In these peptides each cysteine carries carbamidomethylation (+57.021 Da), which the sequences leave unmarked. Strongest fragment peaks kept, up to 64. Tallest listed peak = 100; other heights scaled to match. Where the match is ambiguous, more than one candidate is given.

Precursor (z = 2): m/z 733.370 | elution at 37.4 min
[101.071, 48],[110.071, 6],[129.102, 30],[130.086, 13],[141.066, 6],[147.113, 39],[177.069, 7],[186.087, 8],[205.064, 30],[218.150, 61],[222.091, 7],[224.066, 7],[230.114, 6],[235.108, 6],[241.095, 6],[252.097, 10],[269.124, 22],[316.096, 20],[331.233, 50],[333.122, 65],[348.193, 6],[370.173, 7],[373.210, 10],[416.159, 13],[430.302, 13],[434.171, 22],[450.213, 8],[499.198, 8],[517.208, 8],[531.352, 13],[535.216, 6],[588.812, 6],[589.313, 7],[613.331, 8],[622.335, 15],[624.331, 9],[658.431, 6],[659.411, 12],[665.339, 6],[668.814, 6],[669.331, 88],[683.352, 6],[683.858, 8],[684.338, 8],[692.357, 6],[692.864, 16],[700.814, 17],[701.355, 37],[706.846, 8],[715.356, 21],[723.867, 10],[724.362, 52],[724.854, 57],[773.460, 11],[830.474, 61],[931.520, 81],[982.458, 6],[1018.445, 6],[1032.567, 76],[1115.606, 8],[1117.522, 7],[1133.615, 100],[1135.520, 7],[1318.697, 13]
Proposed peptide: M(ox)GQTTTGNQTVIAK 99%
PTMs: oxidation on M1 | Formula: C59H104N18O23S | Calculated monoisotopic mass: 1464.7242 Da | Share of listed intensity explained: 71% | Species: Bacteroides intestinalis | Observed mass: 1464.725 Da | Order not shown by the fragments: G7-N8
Labelled peaks: 147.113 -> y1 +K, 218.150 -> y2 +A, 331.233 -> y3 +I, 430.302 -> y4 +V, 531.352 -> y5 +T, 659.411 -> y6 +Q, 830.474 -> y8 +GN, 931.520 -> y9 +T, 1032.567 -> y10 +T, 1133.615 -> y11 +T, 1318.697 -> y13 +GQ, 205.064 -> b2 +M(ox)G, 333.122 -> b3 +Q, 434.171 -> b4 +T, 535.216 -> b5 +T, 129.102 -> y1-H2O, 130.086 -> y1-NH3, 1115.606 -> y11-H2O, 622.335 -> y12-H2O^2+, 141.066 -> b2-CH4SO, 269.124 -> b3-CH4SO, 316.096 -> b3-NH3, 370.173 -> b4-CH4SO, 416.159 -> b4-H2O, 517.208 -> b5-H2O, 177.069 -> a2, 724.362 -> precursor-H2O^2+, 724.854 -> precursor-NH3^2+, 186.087 -> internal GQ, 230.114 -> internal QT, 101.071 -> Imm-Q

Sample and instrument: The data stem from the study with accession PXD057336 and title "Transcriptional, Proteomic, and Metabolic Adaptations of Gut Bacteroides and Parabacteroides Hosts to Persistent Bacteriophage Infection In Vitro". Cleaved with trypsin. Spectra from Orbitrap Exploris 480, fragmentation method HCD.